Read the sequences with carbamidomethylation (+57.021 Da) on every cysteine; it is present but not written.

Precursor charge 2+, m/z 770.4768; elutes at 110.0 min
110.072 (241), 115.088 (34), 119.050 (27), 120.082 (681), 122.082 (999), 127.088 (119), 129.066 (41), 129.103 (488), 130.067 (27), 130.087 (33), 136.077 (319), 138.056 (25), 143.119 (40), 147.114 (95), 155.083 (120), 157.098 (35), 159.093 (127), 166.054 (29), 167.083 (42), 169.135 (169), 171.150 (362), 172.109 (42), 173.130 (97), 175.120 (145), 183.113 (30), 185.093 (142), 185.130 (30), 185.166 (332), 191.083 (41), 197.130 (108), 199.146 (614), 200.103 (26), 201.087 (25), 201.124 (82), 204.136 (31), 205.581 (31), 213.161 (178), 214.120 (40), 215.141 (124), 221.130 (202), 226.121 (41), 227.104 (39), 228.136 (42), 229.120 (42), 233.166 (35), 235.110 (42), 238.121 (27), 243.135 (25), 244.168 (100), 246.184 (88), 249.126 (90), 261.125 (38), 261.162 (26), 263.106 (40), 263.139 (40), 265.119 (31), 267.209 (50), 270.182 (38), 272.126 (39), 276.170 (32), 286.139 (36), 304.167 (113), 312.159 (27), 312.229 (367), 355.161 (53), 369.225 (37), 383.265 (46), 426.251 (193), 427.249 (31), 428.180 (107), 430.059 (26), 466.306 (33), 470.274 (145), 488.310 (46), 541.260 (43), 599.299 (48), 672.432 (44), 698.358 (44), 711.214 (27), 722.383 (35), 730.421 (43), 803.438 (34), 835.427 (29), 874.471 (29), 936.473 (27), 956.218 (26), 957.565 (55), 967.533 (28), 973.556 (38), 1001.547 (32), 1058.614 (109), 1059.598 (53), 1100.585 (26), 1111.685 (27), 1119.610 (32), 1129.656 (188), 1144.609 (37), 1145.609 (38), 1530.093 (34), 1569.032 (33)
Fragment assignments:
147.114,y1 +K
246.184,y2 +V
488.310,y4 +LE
672.432,y6 +LA
957.565,y9 +GDI
1058.614,y10 +T
1129.656,y11 +A
199.146,b2 +VV
312.229,b3 +L
129.103,y1-H2O
130.087,y1-NH3
171.150,a2
286.139,internal GDI
383.265,internal VLVA
Hits:
#1 VVLVATGDILALEVK (99%)
Chemical formula: C71H126N16O21
Calculated mass: 1538.9283 Da
Mass error: +6.9 ppm
Cleavages seen: 9 of 14
Precursor neutral mass: 1538.939 Da
Order taken from the database: G7-I9, L10-A11, L12-E13

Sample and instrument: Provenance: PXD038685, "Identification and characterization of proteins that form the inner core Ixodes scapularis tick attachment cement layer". Organisms in this study: Ixodes scapularis and Oryctolagus cuniculus. Recorded for this sample: extract: urea protein extract, trypsin digest. Digestion was done with trypsin. Spectra were acquired on Q Exactive HF.